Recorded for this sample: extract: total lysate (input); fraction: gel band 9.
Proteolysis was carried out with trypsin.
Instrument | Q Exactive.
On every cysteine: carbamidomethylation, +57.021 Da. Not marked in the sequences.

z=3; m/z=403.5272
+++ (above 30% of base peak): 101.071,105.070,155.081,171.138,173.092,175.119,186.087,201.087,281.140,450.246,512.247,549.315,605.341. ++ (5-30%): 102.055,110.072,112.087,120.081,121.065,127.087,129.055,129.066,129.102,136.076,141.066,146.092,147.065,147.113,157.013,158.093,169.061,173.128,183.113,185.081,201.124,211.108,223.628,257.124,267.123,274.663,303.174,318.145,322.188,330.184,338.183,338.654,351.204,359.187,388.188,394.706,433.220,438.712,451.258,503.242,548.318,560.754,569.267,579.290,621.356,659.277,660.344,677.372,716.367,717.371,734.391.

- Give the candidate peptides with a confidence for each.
  ANFTVDDRDR
Match probability: 0.99

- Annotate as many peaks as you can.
  175.119 y1 | 223.628 y3²⁺ | 281.140 y4²⁺ | 338.654 y5²⁺ | 388.188 y6²⁺ | 438.712 y7²⁺ | 512.247 y8²⁺ | 569.267 y9²⁺ | 186.087 b2 | 659.277 y5-NH3 | 503.242 y8-H2O²⁺ | 560.754 y9-NH3²⁺ | 169.061 b2-NH3 | 158.093 a2 | 112.087 imm R-NH3 | 120.081 imm F

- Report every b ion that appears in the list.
  b2.

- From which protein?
  NlpB/DapX lipofamily protein (C7S16_0402, A0AAW9CZG2, Burkholderia thailandensis), residues 313 to 322.

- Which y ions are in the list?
  y1, y3, y4, y5, y6, y7, y8 and y9.